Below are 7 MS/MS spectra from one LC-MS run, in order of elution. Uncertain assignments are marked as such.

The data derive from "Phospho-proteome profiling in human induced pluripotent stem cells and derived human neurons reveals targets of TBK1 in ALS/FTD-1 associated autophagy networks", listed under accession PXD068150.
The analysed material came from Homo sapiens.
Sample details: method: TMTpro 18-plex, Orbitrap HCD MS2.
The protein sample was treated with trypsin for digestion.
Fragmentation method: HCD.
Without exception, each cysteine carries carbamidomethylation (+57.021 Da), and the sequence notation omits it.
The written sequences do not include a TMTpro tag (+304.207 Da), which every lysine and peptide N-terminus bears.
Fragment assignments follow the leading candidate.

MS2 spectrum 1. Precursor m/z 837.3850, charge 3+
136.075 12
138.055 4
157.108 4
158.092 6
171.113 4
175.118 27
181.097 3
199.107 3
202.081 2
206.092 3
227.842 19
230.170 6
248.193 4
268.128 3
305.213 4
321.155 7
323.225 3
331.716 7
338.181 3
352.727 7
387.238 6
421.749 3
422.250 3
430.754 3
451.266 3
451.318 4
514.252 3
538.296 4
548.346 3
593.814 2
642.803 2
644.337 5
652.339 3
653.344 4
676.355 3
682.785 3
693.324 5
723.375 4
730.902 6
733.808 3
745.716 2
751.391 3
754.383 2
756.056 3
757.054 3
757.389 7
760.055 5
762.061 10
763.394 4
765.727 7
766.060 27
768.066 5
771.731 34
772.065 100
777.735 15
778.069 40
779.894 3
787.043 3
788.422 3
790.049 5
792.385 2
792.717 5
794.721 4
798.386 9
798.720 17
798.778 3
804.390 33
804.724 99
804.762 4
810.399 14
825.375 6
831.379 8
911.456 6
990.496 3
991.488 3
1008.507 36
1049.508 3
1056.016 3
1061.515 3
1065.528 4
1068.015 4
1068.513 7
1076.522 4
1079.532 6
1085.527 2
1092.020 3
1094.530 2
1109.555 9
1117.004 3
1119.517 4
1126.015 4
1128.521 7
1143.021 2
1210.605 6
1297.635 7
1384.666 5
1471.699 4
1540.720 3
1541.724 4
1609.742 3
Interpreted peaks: Y immonium (136.075) | y1-H2O (157.108) | y1-NH3 (158.092) | y1 (175.118) | tag ion (305.213) | y2-NH3 (321.155) | y2 (338.181) | b3++ (352.727) | b4-H3PO4++ (387.238) | b5-H3PO4++ (430.754) | y3 (451.266) | b6-H3PO4++ (514.252) | y4 (538.296) | b2 (548.346) | y5 (652.339) | y5 iso1 (653.344) | y6 (723.375) | precursor-H3PO4+++ (804.390) | precursor-H3PO4+++ iso1 (804.724) | precursor-NH3+++ (831.379) | y8 (911.456) | y9-H2O (990.496) | y9-NH3 (991.488) | y9 (1008.507) | y10 (1109.555) | y11 (1210.605) | y12 (1297.635) | y13 (1384.666) | y15-H3PO4 (1540.720) | y15-H3PO4 iso1 (1541.724)
Leading candidate: SRRS[+79.9663]SS[+79.9663]SSTTPTSANSLYR with an M+1 precursor (0.75); else SRRS[+79.9663]S[+79.9663]SSSTTPTSANSLYR with an M+1 precursor (0.20)

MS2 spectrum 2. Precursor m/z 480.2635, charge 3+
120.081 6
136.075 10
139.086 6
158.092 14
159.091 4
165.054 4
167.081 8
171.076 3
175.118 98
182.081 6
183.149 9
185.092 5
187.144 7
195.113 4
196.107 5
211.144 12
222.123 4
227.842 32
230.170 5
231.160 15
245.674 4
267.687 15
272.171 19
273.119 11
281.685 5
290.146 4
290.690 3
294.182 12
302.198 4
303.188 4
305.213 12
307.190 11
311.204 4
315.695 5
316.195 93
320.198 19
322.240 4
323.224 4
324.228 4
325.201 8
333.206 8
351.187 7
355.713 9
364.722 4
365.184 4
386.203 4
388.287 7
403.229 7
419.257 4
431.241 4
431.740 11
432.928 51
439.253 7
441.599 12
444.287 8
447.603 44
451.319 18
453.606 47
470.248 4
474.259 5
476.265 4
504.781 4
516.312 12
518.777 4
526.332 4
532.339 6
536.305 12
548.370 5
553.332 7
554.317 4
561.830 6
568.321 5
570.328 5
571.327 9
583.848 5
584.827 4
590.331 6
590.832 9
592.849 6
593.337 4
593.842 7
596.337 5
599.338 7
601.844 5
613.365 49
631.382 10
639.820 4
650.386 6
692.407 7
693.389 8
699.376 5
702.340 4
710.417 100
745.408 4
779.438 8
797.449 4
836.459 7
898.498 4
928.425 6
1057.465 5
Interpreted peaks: y1-NH3 (158.092) | y1 (175.118) | PL-CO internal (183.149) | PP internal (195.113) | PL internal (211.144) | b1++ (231.160) | y2-NH3 (273.119) | b2++ (281.685) | y2 (290.146) | tag ion (305.213) | y5++ (307.190) | b3-H3PO4++ (316.195) | PLL internal (324.228) | y6++ (355.713) | b4-H3PO4++ (364.722) | b3++ (365.184) | y3-NH3 (386.203) | y3 (403.229) | PLLD internal (439.253) | precursor-H3PO4+++ (447.603) | precursor-H2O+++ (474.259) | y4 (516.312) | b6++ (518.777) | b7-H3PO4++ (526.332) | PPLLD internal (536.305) | b8-H3PO4++ (583.848) | y5-NH3 (596.337) | y5 (613.365) | b3-H3PO4 (631.382) | y6-H2O (692.407) | y6-NH3 (693.389) | y6 (710.417) | y7-H3PO4 (779.438)
Leading candidate: RTS[+79.9663]PPLLDR (0.95)
Stretches of unproven order: none

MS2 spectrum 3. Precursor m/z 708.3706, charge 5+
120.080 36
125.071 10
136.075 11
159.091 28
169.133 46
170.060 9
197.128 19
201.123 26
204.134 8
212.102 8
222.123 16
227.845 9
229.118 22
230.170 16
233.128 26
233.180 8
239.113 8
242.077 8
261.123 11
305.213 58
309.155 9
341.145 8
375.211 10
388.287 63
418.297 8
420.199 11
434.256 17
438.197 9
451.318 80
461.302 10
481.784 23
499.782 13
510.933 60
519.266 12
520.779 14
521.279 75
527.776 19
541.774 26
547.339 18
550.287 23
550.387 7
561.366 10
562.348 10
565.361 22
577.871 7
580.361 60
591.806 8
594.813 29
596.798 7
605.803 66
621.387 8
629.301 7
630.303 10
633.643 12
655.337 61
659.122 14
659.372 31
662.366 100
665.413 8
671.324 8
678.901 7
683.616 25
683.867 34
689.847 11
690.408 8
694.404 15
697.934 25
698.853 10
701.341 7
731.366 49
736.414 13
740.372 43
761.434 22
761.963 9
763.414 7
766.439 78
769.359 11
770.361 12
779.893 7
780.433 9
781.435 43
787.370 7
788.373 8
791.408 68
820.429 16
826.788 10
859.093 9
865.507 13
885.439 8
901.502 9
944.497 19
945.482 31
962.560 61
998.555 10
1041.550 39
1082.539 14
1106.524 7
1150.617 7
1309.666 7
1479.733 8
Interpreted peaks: W immonium (159.091) | PV-CO internal (169.133) | PV internal (197.128) | LD-CO internal (201.123) | PN internal (212.102) | LD internal (229.118) | tag ion (305.213) | PPN internal (309.155) | PNE internal (341.145) | y3-NH3++ (375.211) | PGHQ internal (420.199) | b1 (434.256) | PPNE internal (438.197) | y1 (451.318) | y5++ (481.784) | PGHQV internal (519.266) | b7++ (541.774) | b2 (547.339) | QK internal (561.366) | y2-H2O (562.348) | y2 (580.361) | b8-H2O++ (596.798) | b8++ (605.803) | b9++ (655.337) | b3 (662.366) | b10-H2O++ (689.847) | EQK internal (690.408) | y6++ (697.934) | b10++ (698.853) | b11-H3PO4++ (740.372) | y7++ (761.963) | a4 (763.414) | y3 (766.439) | b4 (791.408) | b17+++ (859.093) | y4 (865.507) | PNEQK internal (901.502) | b6 (945.482) | y5 (962.560) | PPNEQK internal (998.555) | b7 (1082.539) | b9 (1309.666) | b11-H3PO4 (1479.733)
Leading candidate: ELDEPGHQVST[+79.9663]PPNEQKPVWEK with an M+1 precursor (0.70); else ELDEPGHQVS[+79.9663]TPPNEQKPVWEK with an M+1 precursor (0.25)

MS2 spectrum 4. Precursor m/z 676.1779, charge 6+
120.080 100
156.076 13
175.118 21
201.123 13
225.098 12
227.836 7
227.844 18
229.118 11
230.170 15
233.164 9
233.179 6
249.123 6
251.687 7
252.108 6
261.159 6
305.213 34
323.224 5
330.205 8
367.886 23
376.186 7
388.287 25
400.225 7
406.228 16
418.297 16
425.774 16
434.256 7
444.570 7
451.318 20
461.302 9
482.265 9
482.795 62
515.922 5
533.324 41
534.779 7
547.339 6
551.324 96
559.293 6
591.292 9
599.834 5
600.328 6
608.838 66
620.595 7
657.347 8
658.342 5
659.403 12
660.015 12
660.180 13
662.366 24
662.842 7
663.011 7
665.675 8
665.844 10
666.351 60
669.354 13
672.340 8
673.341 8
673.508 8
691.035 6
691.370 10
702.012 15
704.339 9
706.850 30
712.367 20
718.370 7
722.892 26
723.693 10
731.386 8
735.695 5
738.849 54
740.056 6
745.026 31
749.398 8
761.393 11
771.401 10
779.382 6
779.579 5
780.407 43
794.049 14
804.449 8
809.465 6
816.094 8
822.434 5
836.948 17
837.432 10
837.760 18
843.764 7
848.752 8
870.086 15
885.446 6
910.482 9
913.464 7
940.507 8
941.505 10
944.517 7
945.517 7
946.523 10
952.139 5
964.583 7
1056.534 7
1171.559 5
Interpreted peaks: F immonium (120.080) | y1 (175.118) | LD-CO internal (201.123) | LD internal (229.118) | FL-CO internal (233.164) | HN internal (252.108) | FL internal (261.159) | tag ion (305.213) | y7+++ (367.886) | FLD internal (376.186) | y8+++ (406.228) | b1 (418.297) | y5++ (425.774) | y9+++ (444.570) | y10+++ (482.265) | y6++ (482.795) | b2 (533.324) | y7++ (551.324) | b7++ (591.292) | y8-H2O++ (599.834) | y8-NH3++ (600.328) | y8++ (608.838) | y9-H2O++ (657.347) | PKE internal (659.403) | b3 (662.366) | y9++ (666.351) | precursor-NH3^6 (673.341) | precursor-NH3^6 iso1 (673.508) | b12+++ (702.012) | b9++ (704.339) | y10++ (722.892) | b4-H2O (731.386) | b10-H3PO4++ (738.849) | b13+++ (745.026) | b4 (749.398) | y11-H2O++ (771.401) | y11++ (780.407) | b14+++ (794.049) | y12++ (836.948) | b16+++ (870.086) | y13++ (910.482) | y6 (964.583)
Leading candidate: LDESM[+15.9949]ERPES[+79.9663]PKEFLDLDN[+0.9840]HNAATKR (0.90)
Stretches of unproven order: M5-R7, P8-E9, S10-K12, A22-K25

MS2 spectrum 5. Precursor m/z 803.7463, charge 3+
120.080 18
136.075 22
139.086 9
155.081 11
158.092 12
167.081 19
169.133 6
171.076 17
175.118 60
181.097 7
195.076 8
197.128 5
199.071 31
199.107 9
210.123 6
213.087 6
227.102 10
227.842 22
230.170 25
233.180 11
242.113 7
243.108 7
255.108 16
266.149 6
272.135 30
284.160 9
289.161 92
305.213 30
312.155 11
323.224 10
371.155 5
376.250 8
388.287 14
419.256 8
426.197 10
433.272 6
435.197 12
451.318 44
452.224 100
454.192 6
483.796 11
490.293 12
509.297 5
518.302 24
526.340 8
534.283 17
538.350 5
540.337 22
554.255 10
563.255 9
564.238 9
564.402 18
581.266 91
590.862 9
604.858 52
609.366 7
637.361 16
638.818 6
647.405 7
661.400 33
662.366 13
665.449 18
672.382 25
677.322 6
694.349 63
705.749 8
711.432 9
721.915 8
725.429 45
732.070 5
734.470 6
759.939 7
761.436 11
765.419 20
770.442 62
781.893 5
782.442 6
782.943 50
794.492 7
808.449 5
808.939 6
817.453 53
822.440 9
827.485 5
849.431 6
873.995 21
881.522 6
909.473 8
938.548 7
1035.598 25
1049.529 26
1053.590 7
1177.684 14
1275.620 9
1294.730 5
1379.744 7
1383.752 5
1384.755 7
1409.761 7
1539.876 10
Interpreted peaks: F immonium (120.080) | tag ion (305.213) | b1 (376.250) | b2 (433.272) | y1 (451.318) | b3 (490.293) | y7-H2O++ (509.297) | y7++ (518.302) | y2 (564.402) | a4 (609.366) | b4 (637.361) | y3 (665.449) | b5 (765.419) | y4 (794.492) | b6 (822.440) | y5 (881.522) | b7 (909.473) | y6 (938.548) | y7 (1035.598) | b9-H3PO4 (1049.529) | b11-H3PO4 (1275.620)
Leading candidate: AGGFQGSGT[+79.9663]PEPGSETLK with an M+1 precursor (0.85)
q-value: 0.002
Stretches of unproven order: G8-E11

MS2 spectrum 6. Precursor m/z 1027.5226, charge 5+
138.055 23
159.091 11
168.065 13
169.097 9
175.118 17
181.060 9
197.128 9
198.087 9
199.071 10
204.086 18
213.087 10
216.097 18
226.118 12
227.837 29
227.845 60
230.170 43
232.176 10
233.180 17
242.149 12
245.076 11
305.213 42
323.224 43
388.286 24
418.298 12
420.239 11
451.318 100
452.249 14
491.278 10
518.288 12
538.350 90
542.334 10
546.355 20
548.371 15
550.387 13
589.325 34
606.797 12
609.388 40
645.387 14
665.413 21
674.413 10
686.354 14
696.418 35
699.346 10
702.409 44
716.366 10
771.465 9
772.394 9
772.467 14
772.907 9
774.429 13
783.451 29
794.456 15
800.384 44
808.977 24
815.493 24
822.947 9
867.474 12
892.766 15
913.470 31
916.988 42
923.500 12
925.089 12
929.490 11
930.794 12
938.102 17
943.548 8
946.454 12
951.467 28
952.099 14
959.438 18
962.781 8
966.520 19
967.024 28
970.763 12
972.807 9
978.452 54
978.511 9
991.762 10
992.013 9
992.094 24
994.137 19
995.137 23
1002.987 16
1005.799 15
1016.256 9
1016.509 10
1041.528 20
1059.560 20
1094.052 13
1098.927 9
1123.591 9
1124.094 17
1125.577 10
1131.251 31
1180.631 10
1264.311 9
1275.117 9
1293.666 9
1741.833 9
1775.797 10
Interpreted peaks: tag ion (305.213) | y1 (451.318) | b3-H3PO4 (518.288) | y2 (538.350) | b4-H3PO4 (589.325) | y3 (609.388) | DPK internal (645.387) | y4 (696.418) | b5-H3PO4 (702.409) | a5 (772.394) | EDPK internal (774.429) | y5 (783.451) | b5 (800.384) | b6-H3PO4 (815.493) | b6 (913.470) | b7-H3PO4 (943.548) | b7 (1041.528) | b23+++ (1131.251) | b18++ (1275.117) | y14 (1741.833) | b14 (1775.797)
Leading candidate: SGS[+79.9663]ALLQSQSSTEDPKDEPAELKPDSEDLSSQSSASK with an M+1 precursor (0.80); else S[+79.9663]GSALLQSQSSTEDPKDEPAELKPDSEDLSSQSSASK with an M+1 precursor (0.05)

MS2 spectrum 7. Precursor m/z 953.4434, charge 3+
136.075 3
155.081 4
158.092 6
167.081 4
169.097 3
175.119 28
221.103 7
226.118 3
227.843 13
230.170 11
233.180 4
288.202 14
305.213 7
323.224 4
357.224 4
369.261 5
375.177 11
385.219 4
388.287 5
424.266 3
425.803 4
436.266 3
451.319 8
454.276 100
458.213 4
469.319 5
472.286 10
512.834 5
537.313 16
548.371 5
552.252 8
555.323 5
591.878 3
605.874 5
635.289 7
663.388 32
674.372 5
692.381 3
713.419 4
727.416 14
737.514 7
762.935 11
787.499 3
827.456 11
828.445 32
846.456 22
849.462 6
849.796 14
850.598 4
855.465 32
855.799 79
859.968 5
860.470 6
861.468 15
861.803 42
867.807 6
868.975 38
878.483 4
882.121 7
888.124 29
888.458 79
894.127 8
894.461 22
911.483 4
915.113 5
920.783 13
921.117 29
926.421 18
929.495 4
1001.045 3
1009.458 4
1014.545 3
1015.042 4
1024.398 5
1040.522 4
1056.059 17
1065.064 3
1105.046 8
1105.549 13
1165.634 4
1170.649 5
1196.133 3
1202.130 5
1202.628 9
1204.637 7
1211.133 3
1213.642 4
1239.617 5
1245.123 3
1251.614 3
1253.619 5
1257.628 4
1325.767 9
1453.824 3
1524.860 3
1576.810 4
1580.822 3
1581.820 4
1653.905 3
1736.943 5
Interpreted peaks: y1-NH3 (158.092) | y1 (175.119) | y2 (288.202) | tag ion (305.213) | y3-H3PO4 (357.224) | b1++ (369.261) | b2++ (425.803) | y4-H3PO4 (454.276) | b3++ (469.319) | b4++ (512.834) | y4 (552.252) | b5++ (605.874) | y5-H3PO4 (635.289) | b6++ (663.388) | b7++ (727.416) | b1 (737.514) | b8++ (762.935) | b9++ (827.456) | b2 (850.598) | b10-H3PO4++ (868.975) | precursor-H3PO4+++ (920.783) | precursor-H3PO4+++ iso1 (921.117) | y8-H3PO4 (926.421) | b13-H3PO4++ (1014.545) | b13-H3PO4++ iso1 (1015.042) | y8 (1024.398) | b14-H3PO4++ (1105.046) | b14-H3PO4++ iso1 (1105.549) | b6 (1325.767) | b7 (1453.824) | b8 (1524.860) | b9 (1653.905) | b10-H3PO4 (1736.943)
Leading candidate: KLSSWDQAET[+79.9663]PGHT[+79.9663]PS[+79.9663]LR (0.99)
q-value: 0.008
Stretches of unproven order: P11-T14, P15-S16